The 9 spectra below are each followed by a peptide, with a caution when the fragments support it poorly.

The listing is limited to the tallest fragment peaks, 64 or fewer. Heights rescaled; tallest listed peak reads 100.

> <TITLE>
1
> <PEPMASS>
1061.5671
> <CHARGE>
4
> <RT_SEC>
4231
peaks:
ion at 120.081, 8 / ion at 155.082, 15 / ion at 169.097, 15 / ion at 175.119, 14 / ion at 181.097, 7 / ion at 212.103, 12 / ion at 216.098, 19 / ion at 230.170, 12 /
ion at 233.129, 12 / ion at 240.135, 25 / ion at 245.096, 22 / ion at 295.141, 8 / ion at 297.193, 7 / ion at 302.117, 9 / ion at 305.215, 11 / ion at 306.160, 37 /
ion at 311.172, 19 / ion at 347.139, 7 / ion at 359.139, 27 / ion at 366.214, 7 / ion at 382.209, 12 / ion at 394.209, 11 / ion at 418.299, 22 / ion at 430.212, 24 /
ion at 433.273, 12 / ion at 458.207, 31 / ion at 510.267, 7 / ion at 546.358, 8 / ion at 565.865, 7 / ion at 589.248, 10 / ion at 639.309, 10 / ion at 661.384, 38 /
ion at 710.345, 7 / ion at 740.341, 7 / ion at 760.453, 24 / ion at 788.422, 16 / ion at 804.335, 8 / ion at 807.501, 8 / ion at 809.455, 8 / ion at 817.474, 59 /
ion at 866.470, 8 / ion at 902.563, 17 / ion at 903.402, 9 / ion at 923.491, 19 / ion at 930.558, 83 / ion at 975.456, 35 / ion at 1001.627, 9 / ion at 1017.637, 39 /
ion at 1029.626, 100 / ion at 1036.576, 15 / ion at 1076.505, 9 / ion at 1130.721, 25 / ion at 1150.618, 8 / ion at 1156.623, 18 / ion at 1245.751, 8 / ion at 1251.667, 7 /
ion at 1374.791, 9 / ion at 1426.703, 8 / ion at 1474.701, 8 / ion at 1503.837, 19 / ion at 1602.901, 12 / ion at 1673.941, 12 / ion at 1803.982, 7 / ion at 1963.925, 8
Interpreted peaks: y1 (175.119) | y4 (807.501) | y6 (1017.637) | y7 (1130.721) | y7^2+ (565.865) | y8 (1245.751) | y9 (1374.791) | y10 (1503.837) | y11 (1602.901) | y12 (1673.941) | y19^2+ (1156.623) | b1 (418.299) | b2 (546.358) | b3 (661.384) | b4 (760.453) | b5 (817.474) | b6 (930.558) | b7 (1029.626) | a6 (902.563) | a7 (1001.627) | int PA (169.097) | int SGA (216.098) | int PAA (240.135) | int PAAA (311.172) | int PAAAA (382.209) | int PAAAAQ (510.267) | int PMGGVM(ox) (589.248) | intact tag (305.215)
Candidate sequences:
1. (tmtpro)-IQDVGLVPMGGVM(ox)SGAVPAAAAQEAVEEDIPIAK(tmtpro)ER | 50%
2. (tmtpro)-IQDVGLVPM(ox)GGVMSGAVPAAAAQEAVEEDIPIAK(tmtpro)ER | 40%
The doubt is over which residue is modified.

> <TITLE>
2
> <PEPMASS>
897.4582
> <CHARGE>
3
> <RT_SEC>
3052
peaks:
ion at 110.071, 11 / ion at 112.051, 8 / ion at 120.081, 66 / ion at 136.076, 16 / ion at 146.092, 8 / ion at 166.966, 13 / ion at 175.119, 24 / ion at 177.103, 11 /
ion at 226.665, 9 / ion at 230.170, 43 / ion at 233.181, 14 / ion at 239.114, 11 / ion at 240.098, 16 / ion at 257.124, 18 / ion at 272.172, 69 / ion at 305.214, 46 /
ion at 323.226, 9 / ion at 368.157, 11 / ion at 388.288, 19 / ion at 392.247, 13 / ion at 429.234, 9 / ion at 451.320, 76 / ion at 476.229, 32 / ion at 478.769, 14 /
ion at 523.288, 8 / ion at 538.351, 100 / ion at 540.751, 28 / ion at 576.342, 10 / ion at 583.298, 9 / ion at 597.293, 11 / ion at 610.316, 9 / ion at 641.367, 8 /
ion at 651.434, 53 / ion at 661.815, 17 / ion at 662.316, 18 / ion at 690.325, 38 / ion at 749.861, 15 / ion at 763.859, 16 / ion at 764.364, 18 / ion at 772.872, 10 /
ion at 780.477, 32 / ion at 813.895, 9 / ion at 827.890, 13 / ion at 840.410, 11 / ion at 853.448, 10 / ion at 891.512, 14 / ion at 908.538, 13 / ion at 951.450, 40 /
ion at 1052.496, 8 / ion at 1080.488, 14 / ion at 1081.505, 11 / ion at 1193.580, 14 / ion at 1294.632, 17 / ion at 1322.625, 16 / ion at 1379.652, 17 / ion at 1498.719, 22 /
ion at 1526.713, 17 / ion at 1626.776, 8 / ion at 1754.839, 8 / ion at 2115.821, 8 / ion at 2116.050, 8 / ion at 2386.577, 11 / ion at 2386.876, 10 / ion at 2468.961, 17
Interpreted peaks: y1 (451.320) | y2 (538.351) | y3 (651.434) | y4 (780.477) | y5 (908.538) | b2 (576.342) | b5 (951.450) | b5^2+ (476.229) | b6 (1080.488) | b6^2+ (540.751) | b7 (1193.580) | b7^2+ (597.293) | b8 (1322.625) | b8^2+ (661.815) | b9 (1379.652) | b9^2+ (690.325) | b10 (1526.713) | b10^2+ (763.859) | b11^2+ (827.890) | y5-17 (891.512) | a6 (1052.496) | a8 (1294.632) | a10 (1498.719) | int QQ (257.124) | Imm-F (120.081) | intact tag (305.214) | b8^2+ iso1 (662.316) | b10^2+ iso1 (764.364)
Candidate sequences:
1. (tmtpro)-RDEMDELEGFQQQELSK(tmtpro) | 99%
Modified residues: a TMTpro tag on the N-terminus and a TMTpro tag on K17; Explained intensity: 61%

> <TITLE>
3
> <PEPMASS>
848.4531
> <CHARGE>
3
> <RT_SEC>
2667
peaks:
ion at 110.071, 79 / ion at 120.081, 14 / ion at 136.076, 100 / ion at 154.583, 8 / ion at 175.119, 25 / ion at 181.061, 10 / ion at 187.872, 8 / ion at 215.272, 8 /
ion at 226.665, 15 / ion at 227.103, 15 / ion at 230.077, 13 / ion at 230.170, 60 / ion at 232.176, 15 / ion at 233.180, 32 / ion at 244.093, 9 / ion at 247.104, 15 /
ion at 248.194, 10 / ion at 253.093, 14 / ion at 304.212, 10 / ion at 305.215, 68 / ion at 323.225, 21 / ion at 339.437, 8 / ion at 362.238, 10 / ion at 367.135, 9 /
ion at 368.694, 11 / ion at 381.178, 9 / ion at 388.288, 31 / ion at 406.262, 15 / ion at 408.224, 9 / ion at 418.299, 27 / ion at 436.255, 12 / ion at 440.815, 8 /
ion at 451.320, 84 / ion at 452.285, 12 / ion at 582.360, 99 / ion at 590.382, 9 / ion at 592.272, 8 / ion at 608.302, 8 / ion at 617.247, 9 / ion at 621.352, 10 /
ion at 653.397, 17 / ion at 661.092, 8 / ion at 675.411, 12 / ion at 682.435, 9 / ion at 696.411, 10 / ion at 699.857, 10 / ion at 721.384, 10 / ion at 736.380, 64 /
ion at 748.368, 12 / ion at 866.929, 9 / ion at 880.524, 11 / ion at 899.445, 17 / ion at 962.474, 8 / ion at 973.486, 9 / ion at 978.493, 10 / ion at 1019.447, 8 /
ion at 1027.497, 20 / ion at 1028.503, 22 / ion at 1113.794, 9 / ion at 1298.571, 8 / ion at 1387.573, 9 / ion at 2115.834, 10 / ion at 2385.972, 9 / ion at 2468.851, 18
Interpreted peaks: y1 (451.320) | y2 (582.360) | y3 (653.397) | y5 (880.524) | b1 (406.262) | b3 (621.352) | b4 (736.380) | b5 (899.445) | b6 (1027.497) | int DN (230.077) | int QD (244.093) | int HD (253.093) | int HDN (367.135) | Imm-H (110.071) | Imm-Y (136.076) | intact tag (305.215) | b6 iso1 (1028.503)
Candidate sequences:
1. (tmtpro)-TSQDYQALTVHDNLAMK(tmtpro) | 99%
Modified residues: a TMTpro tag on the N-terminus and a TMTpro tag on K17; Explained intensity: 51%

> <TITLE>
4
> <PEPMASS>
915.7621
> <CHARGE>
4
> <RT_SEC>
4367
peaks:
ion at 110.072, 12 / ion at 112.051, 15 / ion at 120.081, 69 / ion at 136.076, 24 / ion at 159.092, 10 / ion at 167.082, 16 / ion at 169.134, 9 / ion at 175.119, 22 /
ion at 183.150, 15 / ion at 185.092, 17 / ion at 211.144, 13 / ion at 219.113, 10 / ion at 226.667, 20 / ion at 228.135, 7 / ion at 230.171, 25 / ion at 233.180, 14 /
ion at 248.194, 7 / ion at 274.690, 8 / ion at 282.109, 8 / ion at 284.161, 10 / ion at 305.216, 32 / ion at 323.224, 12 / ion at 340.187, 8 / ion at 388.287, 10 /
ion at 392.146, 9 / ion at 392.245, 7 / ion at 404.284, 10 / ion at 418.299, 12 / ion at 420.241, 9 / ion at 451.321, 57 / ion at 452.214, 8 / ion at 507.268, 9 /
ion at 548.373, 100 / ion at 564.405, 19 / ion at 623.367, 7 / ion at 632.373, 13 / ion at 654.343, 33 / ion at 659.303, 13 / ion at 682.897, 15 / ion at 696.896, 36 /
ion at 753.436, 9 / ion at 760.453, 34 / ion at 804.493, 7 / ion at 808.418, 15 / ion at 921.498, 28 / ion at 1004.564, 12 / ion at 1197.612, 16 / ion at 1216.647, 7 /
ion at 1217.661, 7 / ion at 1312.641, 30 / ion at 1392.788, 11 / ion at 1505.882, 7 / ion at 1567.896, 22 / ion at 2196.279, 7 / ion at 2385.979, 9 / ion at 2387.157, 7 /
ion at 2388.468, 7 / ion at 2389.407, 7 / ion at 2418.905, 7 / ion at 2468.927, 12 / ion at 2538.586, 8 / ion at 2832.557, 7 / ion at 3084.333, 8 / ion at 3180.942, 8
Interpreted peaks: y1 (175.119) | y4 (507.268) | y11 (1567.896) | y15^2+ (1004.564) | b1 (404.284) | b8^2+ (632.373) | b9 (1392.788) | b9^2+ (696.896) | b10^2+ (753.436) | b8-18^2+ (623.367) | int PLE (340.187) | Imm-F (120.081) | intact tag (305.216)
Candidate sequences:
1. (tmtpro)-VRELFVQSEIFPLETPAFAIK(tmtpro)EQGFR | 90%
Modified residues: a TMTpro tag on the N-terminus and a TMTpro tag on K21; Explained intensity: 25%

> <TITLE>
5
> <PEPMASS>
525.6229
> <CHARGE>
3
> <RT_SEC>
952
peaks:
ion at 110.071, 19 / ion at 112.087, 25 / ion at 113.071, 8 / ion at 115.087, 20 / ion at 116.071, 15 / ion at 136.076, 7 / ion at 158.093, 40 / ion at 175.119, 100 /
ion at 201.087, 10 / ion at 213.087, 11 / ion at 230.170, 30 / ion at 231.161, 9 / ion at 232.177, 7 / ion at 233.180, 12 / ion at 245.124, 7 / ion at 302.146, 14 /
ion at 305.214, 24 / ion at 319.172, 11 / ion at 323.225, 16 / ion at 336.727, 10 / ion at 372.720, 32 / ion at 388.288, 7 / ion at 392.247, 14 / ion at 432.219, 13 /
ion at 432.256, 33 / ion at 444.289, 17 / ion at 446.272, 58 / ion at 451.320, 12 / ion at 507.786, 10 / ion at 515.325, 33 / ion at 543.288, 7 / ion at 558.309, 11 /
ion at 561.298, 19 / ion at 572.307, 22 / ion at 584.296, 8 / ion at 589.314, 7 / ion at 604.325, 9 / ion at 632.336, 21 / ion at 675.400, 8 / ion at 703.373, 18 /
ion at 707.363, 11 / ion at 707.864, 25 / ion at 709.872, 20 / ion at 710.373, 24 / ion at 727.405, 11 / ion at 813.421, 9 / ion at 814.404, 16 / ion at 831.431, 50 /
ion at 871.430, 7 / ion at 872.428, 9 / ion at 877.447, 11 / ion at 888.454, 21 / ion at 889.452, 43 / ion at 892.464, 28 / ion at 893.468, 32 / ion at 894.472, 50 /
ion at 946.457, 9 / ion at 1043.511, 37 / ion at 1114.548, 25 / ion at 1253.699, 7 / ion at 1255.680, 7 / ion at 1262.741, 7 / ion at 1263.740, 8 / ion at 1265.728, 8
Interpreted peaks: y1 (175.119) | y3 (319.172) | y4 (432.256) | y5 (561.298) | y6 (632.336) | y7 (703.373) | y8 (831.431) | y9 (946.457) | y10 (1043.511) | y11 (1114.548) | b1^2+ (231.161) | b4^2+ (372.720) | b7^2+ (507.786) | b8^2+ (572.307) | y1-17 (158.093) | y2-17 (245.124) | y3-17 (302.146) | y5-18 (543.288) | y8-18 (813.421) | y8-17 (814.404) | b2-17 (515.325) | b4-17 (727.405) | int AE (201.087) | int PD (213.087) | Imm-R-17 (112.087) | intact tag (305.214)
Candidate sequences:
1. (tmtpro)-RAPDQAAEIGSR | 99%
Modified residues: a TMTpro tag on the N-terminus; Explained intensity: 49%

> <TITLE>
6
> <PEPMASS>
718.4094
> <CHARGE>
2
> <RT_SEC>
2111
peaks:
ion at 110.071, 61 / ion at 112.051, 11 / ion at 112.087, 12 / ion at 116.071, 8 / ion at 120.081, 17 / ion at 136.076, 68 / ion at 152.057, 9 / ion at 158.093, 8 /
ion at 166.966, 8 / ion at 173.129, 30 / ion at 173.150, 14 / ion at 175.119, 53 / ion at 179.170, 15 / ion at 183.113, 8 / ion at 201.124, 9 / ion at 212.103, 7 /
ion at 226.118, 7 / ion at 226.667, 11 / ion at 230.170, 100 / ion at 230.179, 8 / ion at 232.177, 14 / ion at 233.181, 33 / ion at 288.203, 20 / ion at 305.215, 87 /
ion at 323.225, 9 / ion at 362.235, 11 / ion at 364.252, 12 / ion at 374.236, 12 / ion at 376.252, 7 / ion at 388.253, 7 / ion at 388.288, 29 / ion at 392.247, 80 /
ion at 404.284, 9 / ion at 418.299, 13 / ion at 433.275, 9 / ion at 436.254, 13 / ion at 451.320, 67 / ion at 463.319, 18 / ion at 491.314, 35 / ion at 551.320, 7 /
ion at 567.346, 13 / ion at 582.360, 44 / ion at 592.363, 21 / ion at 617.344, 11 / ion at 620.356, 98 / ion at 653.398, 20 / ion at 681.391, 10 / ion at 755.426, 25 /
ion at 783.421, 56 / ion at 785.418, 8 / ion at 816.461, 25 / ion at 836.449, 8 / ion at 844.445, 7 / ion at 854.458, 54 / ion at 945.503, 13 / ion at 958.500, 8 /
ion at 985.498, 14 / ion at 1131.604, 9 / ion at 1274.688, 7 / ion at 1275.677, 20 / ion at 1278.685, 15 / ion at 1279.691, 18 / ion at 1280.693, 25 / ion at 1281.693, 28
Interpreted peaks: y1 (451.320) | y2 (582.360) | y3 (653.398) | y4 (816.461) | y5 (945.503) | b1 (392.247) | b2 (491.314) | b3 (620.356) | b4 (783.421) | b5 (854.458) | b6 (985.498) | b5-18 (836.449) | a1 (364.252) | a2 (463.319) | a3 (592.363) | a4 (755.426) | Imm-Y (136.076) | intact tag (305.215)
Candidate sequences:
1. (tmtpro)-SVEYAMK(tmtpro) | 99%
Modified residues: a TMTpro tag on the N-terminus and a TMTpro tag on K7; Explained intensity: 49%

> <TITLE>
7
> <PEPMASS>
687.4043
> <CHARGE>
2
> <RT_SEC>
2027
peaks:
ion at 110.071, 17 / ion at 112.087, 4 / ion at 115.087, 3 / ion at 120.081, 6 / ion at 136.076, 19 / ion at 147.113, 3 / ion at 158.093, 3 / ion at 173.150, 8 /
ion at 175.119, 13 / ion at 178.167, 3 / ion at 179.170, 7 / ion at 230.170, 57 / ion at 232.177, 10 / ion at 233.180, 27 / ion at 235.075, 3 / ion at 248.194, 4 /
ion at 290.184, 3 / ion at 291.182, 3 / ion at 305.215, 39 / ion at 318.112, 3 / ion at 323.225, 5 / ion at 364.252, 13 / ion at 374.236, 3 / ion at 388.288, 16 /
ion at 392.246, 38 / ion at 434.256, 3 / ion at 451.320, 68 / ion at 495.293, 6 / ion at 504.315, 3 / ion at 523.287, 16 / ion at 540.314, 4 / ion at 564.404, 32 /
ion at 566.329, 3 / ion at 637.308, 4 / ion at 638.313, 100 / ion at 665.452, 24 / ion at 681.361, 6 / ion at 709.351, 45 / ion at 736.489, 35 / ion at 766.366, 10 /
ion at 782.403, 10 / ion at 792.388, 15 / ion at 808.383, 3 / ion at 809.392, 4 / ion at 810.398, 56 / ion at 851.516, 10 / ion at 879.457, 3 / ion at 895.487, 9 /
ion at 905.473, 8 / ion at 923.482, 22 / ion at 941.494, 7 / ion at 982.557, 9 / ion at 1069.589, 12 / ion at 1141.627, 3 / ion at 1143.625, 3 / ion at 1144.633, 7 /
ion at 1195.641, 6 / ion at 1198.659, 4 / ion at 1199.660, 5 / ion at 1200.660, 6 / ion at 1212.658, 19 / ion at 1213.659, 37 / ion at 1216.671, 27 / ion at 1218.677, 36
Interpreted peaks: y1 (451.320) | y2 (564.404) | y3 (665.452) | y4 (736.489) | y5 (851.516) | y6 (982.557) | b1 (392.246) | b2 (523.287) | b3 (638.313) | b4 (709.351) | b5 (810.398) | b6 (923.482) | b5-18 (792.388) | b6-18 (905.473) | a1 (364.252) | a2 (495.293) | a4 (681.361) | a5 (782.403) | a6 (895.487) | int MDA (318.112) | intact tag (305.215)
Candidate sequences:
1. (tmtpro)-SMDATLK(tmtpro) | 99%
Modified residues: a TMTpro tag on the N-terminus and a TMTpro tag on K7; Explained intensity: 57%

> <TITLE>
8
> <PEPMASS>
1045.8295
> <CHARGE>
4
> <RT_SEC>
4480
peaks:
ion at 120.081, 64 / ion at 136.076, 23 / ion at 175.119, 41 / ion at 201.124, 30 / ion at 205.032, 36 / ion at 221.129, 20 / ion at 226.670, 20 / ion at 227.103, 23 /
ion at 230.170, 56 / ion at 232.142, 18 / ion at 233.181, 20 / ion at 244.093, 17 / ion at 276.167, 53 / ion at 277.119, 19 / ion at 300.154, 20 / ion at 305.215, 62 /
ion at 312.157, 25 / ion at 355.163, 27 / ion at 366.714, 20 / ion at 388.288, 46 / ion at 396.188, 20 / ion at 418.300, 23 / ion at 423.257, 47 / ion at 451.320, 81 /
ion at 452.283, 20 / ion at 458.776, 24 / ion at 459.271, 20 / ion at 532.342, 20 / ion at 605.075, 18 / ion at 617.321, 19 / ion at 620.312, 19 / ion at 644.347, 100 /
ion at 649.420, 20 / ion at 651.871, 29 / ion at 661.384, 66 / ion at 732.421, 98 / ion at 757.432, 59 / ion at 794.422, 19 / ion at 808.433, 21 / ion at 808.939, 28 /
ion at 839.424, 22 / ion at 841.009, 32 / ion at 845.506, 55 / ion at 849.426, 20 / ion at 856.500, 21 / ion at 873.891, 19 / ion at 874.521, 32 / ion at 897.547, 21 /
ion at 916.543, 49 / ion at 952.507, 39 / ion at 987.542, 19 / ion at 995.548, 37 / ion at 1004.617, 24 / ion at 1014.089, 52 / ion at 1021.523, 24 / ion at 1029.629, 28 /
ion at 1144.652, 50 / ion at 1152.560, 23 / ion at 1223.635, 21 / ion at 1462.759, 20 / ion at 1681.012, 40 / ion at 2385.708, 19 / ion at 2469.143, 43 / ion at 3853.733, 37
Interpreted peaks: y1 (175.119) | y9 (1681.012) | y9^2+ (841.009) | y10^2+ (897.547) | y12^2+ (1004.617) | b2 (532.342) | b3 (661.384) | b4 (732.421) | b5 (845.506) | b6 (916.543) | b7 (1029.629) | b8 (1144.652) | int ALD (300.154) | int PEQ (355.163) | intact tag (305.215)
Candidate sequences:
1. (tmtpro)-NLEALALDLM(ox)EPEQAVDLTLPK(tmtpro)VEAMNK(tmtpro)R | 90%
Modified residues: a TMTpro tag on the N-terminus, oxidation on M10, a TMTpro tag on K22 and a TMTpro tag on K28; Explained intensity: 30%

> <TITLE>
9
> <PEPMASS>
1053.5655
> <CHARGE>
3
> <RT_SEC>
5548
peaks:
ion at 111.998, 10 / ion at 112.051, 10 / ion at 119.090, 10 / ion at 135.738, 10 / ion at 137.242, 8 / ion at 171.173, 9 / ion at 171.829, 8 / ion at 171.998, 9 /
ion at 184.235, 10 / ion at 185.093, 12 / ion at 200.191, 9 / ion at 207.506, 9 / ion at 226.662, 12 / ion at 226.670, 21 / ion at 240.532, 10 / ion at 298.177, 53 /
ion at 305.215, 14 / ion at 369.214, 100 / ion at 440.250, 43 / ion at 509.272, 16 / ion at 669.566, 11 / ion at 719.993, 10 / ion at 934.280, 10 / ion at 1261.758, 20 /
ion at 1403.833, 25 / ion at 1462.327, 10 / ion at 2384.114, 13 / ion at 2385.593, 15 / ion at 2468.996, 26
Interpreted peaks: y9 (1261.758) | y11 (1403.833) | b2 (185.093) | b3 (298.177) | b4 (369.214) | b5 (440.250) | b6-18 (509.272) | intact tag (305.215)
Candidate sequences:
1. (ac)-AAIAASEVLVDSAEEGSLAAAAELAAQK(tmtpro)R | 60%

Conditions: Taxon: Homo sapiens. Experimental condition: strain: LNCaP; material: nuclear lysate. Cleavage enzyme: trypsin. The instrument was Orbitrap Exploris 480, and the fragmentation method was HCD.